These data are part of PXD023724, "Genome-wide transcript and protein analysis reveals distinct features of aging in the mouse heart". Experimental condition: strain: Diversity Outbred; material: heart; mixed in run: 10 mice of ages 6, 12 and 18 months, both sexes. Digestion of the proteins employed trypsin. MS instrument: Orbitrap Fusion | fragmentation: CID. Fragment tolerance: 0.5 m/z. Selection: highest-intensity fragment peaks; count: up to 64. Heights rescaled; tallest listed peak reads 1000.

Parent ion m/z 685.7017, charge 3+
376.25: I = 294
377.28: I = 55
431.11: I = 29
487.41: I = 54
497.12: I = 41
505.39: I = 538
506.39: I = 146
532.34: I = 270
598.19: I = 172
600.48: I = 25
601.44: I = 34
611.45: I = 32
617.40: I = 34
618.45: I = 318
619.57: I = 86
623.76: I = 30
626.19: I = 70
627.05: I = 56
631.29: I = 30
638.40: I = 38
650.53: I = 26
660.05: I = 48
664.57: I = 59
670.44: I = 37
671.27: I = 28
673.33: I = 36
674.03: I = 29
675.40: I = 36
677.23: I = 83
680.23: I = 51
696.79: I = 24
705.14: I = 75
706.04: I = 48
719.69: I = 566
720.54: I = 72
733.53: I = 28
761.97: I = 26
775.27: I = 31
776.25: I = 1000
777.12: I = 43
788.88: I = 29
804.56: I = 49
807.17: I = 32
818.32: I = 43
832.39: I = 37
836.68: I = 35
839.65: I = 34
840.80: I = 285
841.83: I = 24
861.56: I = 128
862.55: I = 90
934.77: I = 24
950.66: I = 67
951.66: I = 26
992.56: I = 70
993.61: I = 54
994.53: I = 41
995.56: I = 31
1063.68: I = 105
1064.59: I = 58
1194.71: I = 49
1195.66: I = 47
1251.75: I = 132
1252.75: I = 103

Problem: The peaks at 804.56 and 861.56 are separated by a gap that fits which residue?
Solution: The interval measures 57.00 and matches glycine (G), residue mass 57.02.

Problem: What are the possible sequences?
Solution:
1) (+229.16)-AGTVDYNIMGWLEK(+229.16) [99%]

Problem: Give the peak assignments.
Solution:
776.25	b12^2+
719.69	b11^2+
505.39	y2
618.45	y3
376.25	y1
840.80	b13^2+ or y12-H2O^2+
532.34	b8^2+
598.19	b9^2+
506.39	y2 isotope
1251.75	b10
861.56	y5
1063.68	b8
1252.75	b10 isotope
862.55	y5 isotope
619.57	y3 isotope
992.56	y6
950.66	b7
1064.59	b8 isotope
377.28	y1 isotope
993.61	y6 isotope
487.41	y2-H2O
1194.71	b9
804.56	y4
673.33	b5
951.66	b7 isotope
600.48	y3-H2O

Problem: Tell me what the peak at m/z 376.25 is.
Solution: m/z 376.25 is y1: the last residue (K), charge 1+.